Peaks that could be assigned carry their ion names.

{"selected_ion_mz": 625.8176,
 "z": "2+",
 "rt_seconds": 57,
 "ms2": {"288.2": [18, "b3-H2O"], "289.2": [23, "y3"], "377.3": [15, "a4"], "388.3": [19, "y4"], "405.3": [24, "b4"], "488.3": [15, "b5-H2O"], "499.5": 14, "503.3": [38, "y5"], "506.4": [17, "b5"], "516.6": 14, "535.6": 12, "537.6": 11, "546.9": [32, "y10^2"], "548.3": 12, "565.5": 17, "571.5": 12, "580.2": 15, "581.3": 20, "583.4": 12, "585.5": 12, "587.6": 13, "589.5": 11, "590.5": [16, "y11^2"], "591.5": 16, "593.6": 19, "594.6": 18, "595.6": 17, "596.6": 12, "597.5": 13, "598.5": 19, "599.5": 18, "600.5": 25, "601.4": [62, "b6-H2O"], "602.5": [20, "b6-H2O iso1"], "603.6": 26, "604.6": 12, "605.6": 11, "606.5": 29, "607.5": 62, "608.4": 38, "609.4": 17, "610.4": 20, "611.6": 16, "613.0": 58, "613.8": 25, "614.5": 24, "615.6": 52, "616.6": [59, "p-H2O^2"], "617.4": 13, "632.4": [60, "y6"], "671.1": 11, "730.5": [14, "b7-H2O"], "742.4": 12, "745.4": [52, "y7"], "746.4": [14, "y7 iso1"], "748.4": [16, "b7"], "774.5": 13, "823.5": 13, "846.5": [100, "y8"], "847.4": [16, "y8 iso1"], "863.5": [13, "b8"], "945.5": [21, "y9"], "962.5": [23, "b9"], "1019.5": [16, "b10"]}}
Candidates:
1. ASFVTLQ(deam)DVGGR | 99%
Modified residues: deamidation on Q7; Elemental formula: C54H87N15O19; Monoisotopic mass: 1249.6303 Da; Intensity explained: 47%; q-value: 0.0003; Stretches of unproven order: G11-R12

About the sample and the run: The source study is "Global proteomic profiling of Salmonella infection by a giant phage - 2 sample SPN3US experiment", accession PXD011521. Digestion of the proteins employed trypsin. Spectra were acquired on LTQ Orbitrap Velos. Expect fragment mass errors of up to 0.5 m/z.